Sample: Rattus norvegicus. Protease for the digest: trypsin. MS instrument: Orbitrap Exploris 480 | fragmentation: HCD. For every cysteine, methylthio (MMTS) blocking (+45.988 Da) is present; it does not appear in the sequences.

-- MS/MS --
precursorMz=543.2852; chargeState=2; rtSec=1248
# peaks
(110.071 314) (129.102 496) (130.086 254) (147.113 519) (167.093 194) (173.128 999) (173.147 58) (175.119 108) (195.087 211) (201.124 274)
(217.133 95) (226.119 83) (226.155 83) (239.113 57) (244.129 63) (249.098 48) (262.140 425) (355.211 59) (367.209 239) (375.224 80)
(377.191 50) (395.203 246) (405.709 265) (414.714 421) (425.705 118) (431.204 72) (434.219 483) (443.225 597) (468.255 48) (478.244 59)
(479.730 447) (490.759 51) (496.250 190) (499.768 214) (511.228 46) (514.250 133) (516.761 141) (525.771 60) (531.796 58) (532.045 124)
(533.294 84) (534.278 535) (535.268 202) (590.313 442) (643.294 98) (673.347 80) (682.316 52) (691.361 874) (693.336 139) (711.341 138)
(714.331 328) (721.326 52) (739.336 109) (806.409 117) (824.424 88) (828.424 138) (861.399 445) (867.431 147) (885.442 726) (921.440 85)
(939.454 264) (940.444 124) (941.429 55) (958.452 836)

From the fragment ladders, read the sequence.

The neutral mass calculated from the precursor m/z 543.2852 and charge 2+ is 1084.556 Da.

y series | from C-terminus | start H2O + H+ (19.018):
y1 147.113: +128.095 = K
y2 262.140: +115.027 = D
y3 375.224: +113.084 = L/I
y5 533.294: +158.070 = a mass that would fit A + S, or G + T
y6 590.313: +57.019 = G
y7 691.361: +101.048 = T
y8 828.424: +137.063 = H
y9 885.442: +57.018 = G
Remaining mass between the last y ion and MH+: 200.12 = a mass that would fit L/I + S, or T + V

b series from the N-terminal end, starting value H+ (1.007):
b2 201.124: +200.117 = a mass that would fit L/I + S, or T + V
b4 395.203: +194.079 = a mass that would fit G + H
b5 496.250: +101.047 = T
b(n) 711.341: +215.091 = a mass that would fit N + T, or Q + S
b(n) 824.424: +113.083 = L/I
b(n) 939.454: +115.030 = D
Final b -> MH+ less water: 128.10 = K

These singly charged ions give only part of the sequence: <gap 200.117>GHTG<gap 158.070>LDK. L = Leu or Ile.

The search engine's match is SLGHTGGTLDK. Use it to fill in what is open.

200.117: SL, 200.116 by calculation
158.070: GT, 158.069 by calculation
Whole peptide: calculated 1084.551 Da, measured 1084.556.

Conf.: 99%
Peak annotations:
m/z 110.071: imm H
m/z 129.102: y1-H2O
m/z 130.086: y1-NH3
m/z 147.113: y1
m/z 167.093: internal-GH-CO
m/z 173.128: a2
m/z 195.087: internal-GH
m/z 201.124: b2
m/z 239.113: internal-HT
m/z 244.129: y2-H2O
m/z 262.140: y2
m/z 367.209: a4
m/z 375.224: y3
m/z 377.191: b4-H2O
m/z 395.203: b4
m/z 405.709: y8-H2O++
m/z 414.714: y8++
m/z 434.219: y9-H2O++
m/z 443.225: y9++
m/z 468.255: a5
m/z 478.244: b5-H2O
m/z 490.759: y10-H2O++
m/z 496.250: b5
m/z 499.768: y10++
m/z 533.294: y5
m/z 534.278: precursor-H2O++
m/z 535.268: b6-H2O
m/z 590.313: y6
m/z 673.347: y7-H2O
m/z 691.361: y7
m/z 693.336: b8-H2O
m/z 711.341: b8
m/z 806.409: b9-H2O
m/z 824.424: b9
m/z 828.424: y8
m/z 867.431: y9-H2O
m/z 885.442: y9
m/z 921.440: b10-H2O
m/z 939.454: b10